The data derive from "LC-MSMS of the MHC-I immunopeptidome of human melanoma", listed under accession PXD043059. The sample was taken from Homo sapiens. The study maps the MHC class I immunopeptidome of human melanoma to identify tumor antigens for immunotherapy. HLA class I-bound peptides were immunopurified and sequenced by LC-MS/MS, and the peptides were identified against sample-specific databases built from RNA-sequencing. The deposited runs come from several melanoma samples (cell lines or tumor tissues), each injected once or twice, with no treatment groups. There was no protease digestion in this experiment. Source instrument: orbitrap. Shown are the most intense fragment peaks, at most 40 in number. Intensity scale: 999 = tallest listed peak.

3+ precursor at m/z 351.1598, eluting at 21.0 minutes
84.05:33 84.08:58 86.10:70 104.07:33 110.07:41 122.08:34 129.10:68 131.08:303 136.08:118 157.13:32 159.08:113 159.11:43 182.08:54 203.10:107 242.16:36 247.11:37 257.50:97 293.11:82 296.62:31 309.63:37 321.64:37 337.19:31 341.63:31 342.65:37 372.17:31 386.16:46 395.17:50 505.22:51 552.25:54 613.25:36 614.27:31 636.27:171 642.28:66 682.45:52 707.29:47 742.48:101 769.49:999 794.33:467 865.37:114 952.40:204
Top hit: VSASCRHEY (prob. 99%)
Precursor mass error: +2.2 ppm
Bonds covered: 5 of 8
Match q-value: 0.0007
Source protein: NAD-dependent protein deacetylase sirtuin-2 (SIRT2, Q8IXJ6)
Neutral mass: 1050.458 Da
Stretches of unproven order: C5-E8
Ions assigned: 182.08 = y1; 707.29 = y5; 794.33 = y6; 865.37 = y7; 952.40 = y8; 293.11 = y2-18; 159.11 = a2; 84.05 = imm(E-18); 110.07 = imm(H); 136.08 = imm(Y)